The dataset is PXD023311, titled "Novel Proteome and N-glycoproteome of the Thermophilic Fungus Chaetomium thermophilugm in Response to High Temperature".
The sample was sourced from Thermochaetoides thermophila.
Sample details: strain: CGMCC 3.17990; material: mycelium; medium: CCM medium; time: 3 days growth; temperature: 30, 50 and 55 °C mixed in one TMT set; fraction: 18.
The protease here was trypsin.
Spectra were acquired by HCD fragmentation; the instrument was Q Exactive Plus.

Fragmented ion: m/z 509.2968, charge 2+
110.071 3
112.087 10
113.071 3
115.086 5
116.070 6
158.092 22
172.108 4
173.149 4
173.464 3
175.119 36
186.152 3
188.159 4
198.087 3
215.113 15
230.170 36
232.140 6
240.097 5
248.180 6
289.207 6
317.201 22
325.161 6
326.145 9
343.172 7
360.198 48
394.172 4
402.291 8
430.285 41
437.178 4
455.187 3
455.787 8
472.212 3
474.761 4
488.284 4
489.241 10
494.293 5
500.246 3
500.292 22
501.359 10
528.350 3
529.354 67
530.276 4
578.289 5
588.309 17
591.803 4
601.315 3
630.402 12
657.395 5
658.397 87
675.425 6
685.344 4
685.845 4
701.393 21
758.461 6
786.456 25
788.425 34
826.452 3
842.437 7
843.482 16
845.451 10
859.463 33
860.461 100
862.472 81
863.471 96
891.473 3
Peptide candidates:
#1 (+229.16)-SLVEQGR 99%
PTMs: a TMT 6/10/11-plex tag on the N-terminus
Error: -2.7 ppm
Share of listed intensity explained: 53%
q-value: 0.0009
Species: Chaetomium thermophilum
Measured neutral mass: 1016.579 Da
Residues the ladder does not order: none
Labelled peaks:
110.071 3 unassigned
112.087 10 immonium R-NH3
113.071 3 unassigned
115.086 5 unassigned
116.070 6 unassigned
158.092 22 y1-NH3+
172.108 4 unassigned
173.149 4 unassigned
173.464 3 unassigned
175.119 36 y1+
186.152 3 unassigned
188.159 4 unassigned
198.087 3 unassigned
215.113 15 y2-NH3+
230.170 36 tag ion
232.140 6 y2+
240.097 5 unassigned
248.180 6 unassigned
289.207 6 a1+
317.201 22 b1+
325.161 6 unassigned
326.145 9 unassigned
343.172 7 y3-NH3+
360.198 48 y3+
394.172 4 unassigned
402.291 8 a2+
430.285 41 b2+
437.178 4 unassigned
455.187 3 unassigned
455.787 8 unassigned
472.212 3 y4-NH3+
474.761 4 unassigned
488.284 4 unassigned
489.241 10 y4+
494.293 5 unassigned
500.246 3 unassigned
500.292 22 parent-H2O++
501.359 10 a3+
528.350 3 unassigned
529.354 67 b3+
530.276 4 unassigned
578.289 5 unassigned
588.309 17 y5+
591.803 4 unassigned
601.315 3 unassigned
630.402 12 a4+
657.395 5 unassigned
658.397 87 b4+
675.425 6 unassigned
685.344 4 unassigned
685.845 4 unassigned
701.393 21 y6+
758.461 6 a5+
786.456 25 b5+
788.425 34 unassigned
826.452 3 b6-NH3+
842.437 7 unassigned
843.482 16 b6+
845.451 10 unassigned
859.463 33 unassigned
860.461 100 unassigned
862.472 81 unassigned
863.471 96 unassigned
891.473 3 unassigned